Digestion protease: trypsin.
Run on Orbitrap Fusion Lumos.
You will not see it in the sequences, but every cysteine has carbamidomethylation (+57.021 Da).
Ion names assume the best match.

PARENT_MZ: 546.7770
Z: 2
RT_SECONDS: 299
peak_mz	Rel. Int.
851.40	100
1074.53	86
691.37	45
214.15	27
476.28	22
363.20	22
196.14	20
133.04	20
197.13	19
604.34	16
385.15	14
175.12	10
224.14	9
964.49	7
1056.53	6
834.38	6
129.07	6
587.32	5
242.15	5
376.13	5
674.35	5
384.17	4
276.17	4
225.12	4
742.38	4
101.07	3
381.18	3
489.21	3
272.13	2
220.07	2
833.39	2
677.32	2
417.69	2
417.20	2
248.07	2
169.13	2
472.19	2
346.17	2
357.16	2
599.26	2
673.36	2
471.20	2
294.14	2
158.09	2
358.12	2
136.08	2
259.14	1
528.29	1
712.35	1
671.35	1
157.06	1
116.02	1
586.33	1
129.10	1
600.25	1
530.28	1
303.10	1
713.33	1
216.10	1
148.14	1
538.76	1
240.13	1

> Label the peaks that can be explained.
a1	101.07
immonium C(cam)	133.04
y1-NH3	158.09
y1	175.12
a2	214.15
internal SQ	216.10
internal CS-CO	220.07
b2-H2O	224.14
b2-NH3	225.12
b2	242.15
internal CS	248.07
y2-NH3	259.14
y2	276.17
y3-NH3	346.17
internal CSQ-H2O	358.12
y3	363.20
internal CSQ	376.13
b3-H2O	384.17
b3-NH3	385.15
y7-H2O(2+)	417.20
y7-NH3(2+)	417.69
b4-H2O	471.20
b4-NH3	472.19
y4	476.28
b4	489.21
y5-H2O	586.33
y5-NH3	587.32
b5-H2O	599.26
b5-NH3	600.25
y5	604.34
y6-H2O	673.36
y6-NH3	674.35
y6	691.37
b6-H2O	712.35
b6-NH3	713.33
y7-H2O	833.39
y7-NH3	834.38
y7	851.40
y8	964.49

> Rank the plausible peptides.
QICSQLSTR
Certainty: 99%

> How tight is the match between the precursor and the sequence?
Theory gives m/z 546.7769; the error is then +0.1 ppm.